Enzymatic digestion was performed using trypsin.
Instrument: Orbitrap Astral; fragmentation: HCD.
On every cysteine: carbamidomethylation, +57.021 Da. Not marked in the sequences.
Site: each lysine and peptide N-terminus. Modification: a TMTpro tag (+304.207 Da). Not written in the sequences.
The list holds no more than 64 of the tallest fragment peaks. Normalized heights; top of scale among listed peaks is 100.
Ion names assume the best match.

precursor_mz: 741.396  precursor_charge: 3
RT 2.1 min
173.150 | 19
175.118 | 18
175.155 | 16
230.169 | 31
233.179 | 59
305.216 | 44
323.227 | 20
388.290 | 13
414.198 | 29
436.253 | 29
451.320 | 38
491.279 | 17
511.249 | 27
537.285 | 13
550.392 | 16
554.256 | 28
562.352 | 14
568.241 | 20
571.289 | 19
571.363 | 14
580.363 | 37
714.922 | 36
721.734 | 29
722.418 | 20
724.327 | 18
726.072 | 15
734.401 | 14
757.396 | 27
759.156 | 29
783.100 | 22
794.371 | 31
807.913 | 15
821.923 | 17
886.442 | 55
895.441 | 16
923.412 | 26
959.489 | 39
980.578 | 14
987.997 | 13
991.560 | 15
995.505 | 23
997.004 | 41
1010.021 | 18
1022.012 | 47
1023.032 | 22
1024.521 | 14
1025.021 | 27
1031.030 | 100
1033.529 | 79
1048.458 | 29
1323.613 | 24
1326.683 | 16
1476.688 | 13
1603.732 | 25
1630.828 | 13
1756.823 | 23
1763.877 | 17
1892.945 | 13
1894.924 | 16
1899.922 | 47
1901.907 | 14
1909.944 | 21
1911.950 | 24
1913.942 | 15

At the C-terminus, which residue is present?
K, lysine.

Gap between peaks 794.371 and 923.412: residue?
The distance between the peaks is 129.041, which fits the residue mass of glutamate (E), 129.043.

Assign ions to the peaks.
- 451.320: y1
- 580.363: y2
- 571.363: y4^2
- 714.922: y7^2
- 436.253: b1
- 794.371: b4
- 923.412: b5
- 757.396: b8^2
- 821.923: b9^2
- 886.442: b10^2
- 562.352: y2-H2O
- 305.216: intact tag

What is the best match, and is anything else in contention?
  MENDESAKEEK (99%)

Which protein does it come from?
Myelin expression factor 2 (MYEF2, Q9P2K5), residues 54 to 64.

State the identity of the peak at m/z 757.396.
For m/z 757.396, the assignment is b8^2: the first 8 residues (MENDESAK), charge 2+.

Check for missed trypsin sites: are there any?
1 altogether: after K8.